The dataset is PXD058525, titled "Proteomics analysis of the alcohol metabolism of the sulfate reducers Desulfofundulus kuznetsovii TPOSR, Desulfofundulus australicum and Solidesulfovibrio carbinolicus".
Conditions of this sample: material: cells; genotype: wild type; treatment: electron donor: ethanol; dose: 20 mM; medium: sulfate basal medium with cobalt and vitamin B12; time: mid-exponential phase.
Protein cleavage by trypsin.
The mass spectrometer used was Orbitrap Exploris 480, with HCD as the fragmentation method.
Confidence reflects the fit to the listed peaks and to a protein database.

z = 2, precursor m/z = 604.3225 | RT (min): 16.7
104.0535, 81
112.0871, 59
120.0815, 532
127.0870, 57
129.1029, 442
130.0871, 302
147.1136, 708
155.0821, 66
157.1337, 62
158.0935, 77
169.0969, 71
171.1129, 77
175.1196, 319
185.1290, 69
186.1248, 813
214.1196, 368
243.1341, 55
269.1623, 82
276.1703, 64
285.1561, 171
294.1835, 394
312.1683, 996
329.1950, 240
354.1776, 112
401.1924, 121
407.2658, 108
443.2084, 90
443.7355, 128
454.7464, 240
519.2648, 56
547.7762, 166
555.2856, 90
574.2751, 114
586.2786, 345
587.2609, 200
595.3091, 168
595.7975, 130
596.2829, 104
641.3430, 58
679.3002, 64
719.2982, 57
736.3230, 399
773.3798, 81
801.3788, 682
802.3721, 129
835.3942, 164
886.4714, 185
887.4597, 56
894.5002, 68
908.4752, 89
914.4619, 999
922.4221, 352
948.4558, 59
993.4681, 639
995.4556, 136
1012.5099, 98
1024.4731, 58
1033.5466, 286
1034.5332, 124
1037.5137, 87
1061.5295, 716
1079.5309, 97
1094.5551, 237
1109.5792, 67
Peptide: LGESREELFK
Match confidence: 0.99
Explained intensity: 47%
Backbone bonds with an ion: 6 of 9
Protein match: Large ribosomal subunit protein uL29 (rpmC, A0A4P6HN06)
Measured neutral mass: 1206.630 Da
Identified fragments: b8 (914.46) | b9 (1061.53) | y1 (147.11) | b7 (801.38) | imm(F) (120.08) | y1-18 (129.10) | y2 (294.18) | y1-17 (130.09) | y7(2+) (454.75) | y9 (1094.56) | a8 (886.47) | precursor-18(2+) (595.31) | y9(2+) (547.78) | precursor-17(2+) (595.80) | b7(2+) (401.19) | y3 (407.27) | y7 (908.48) | y8 (1037.51) | a7 (773.38) | b2 (171.11) | y2-18 (276.17) | imm(R-17) (112.09) | y8(2+) (519.26) | internal-EL (243.13)
Another precursor seems to contribute: NVASVGNQMMR (2+, m/z 603.79): y1 (175.12) | b2 (214.12) | b3 (285.16) | y5 (679.30) | y6 (736.32) | y7 (835.39) | y8 (922.42) | y9 (993.47)